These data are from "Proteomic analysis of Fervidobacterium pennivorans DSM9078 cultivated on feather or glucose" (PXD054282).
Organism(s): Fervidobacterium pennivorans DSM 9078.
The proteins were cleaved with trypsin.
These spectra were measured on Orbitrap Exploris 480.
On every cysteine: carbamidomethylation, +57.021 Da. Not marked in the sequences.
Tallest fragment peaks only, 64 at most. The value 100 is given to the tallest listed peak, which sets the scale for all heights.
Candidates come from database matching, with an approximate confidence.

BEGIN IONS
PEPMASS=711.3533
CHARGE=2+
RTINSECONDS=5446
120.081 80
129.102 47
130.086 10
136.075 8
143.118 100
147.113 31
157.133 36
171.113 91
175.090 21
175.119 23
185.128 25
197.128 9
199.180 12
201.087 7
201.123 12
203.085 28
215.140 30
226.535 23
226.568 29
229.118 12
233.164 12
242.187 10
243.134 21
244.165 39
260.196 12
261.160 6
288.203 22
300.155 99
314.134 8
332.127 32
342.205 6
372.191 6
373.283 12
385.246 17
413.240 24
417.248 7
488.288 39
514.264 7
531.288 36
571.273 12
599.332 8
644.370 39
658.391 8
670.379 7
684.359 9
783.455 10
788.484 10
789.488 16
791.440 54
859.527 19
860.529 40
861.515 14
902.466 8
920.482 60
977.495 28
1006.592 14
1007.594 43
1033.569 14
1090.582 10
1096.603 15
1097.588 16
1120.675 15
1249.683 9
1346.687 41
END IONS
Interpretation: MAEIGMMGIPFPK [0.99]
Molecular formula: C64H104N14O16S3
Calculated mass: 1420.6917 Da
Share of listed intensity explained: 28%
Bonds covered: 8 of 12
From protein: Acyl-CoA dehydrogenase (Ferpe_1160, H9UCL6)
Residues: 45-57
Organism: Fervidobacterium pennivorans
Observed mass: 1420.692 Da
Ion assignments: 120.08: imm. F, 129.10: y1-H2O, 130.09: y1-NH3, 147.11: y1, 175.09: a2, 203.09: b2, 244.17: y2, 332.13: b3, 488.29: y4, 658.39: y6, 920.48: y8, 977.50: y9, 1090.58: y10
Looks chimeric with: GIELFATNSILIK (2+), giving 171.11: b2, 260.20: y2, 300.16: b3, 373.28: y3, 413.24: b4, 788.48: y7, 859.53: y8, 1006.59: y9